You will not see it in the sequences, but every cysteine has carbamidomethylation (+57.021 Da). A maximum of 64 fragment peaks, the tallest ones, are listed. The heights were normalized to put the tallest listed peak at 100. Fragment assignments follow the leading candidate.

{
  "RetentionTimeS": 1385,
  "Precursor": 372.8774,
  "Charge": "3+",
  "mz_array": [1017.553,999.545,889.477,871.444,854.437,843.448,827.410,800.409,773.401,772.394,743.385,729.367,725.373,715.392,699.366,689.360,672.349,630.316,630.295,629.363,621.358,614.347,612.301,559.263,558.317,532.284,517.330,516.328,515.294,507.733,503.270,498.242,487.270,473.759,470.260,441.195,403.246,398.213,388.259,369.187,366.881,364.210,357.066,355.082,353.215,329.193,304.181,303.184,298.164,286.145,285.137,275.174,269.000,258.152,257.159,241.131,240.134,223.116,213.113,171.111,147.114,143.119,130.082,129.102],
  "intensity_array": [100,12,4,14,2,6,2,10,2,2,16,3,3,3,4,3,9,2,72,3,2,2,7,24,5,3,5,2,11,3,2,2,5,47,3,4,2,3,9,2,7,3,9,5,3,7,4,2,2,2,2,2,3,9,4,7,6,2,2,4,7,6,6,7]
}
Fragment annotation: y8 (1017.553), y7^2+ (473.759), TRWD internal (559.263), y8-H2O (999.545), y5-NH3 (672.349), y3 (388.259), y1-H2O (129.102), ATR internal (329.193), parent-H2O^3+ (366.881), y1 (147.114), a2 (143.119), b2 (171.111), y5 (689.360), b6 (729.367), y2 (275.174), b5 (614.347)
Assignment: VATRWDIQK
Conf.: very strong, 99%
Formula: C50H81N15O14; Theoretical neutral mass: 1115.6087 Da; Matched intensity: 47%; Bonds covered: 7 of 8; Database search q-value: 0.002

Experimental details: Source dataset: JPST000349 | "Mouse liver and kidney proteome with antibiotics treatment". Organism: Mus musculus. Sample details: material: liver. Proteins were subjected to digestion with trypsin. The spectra were recorded on TripleTOF 5600.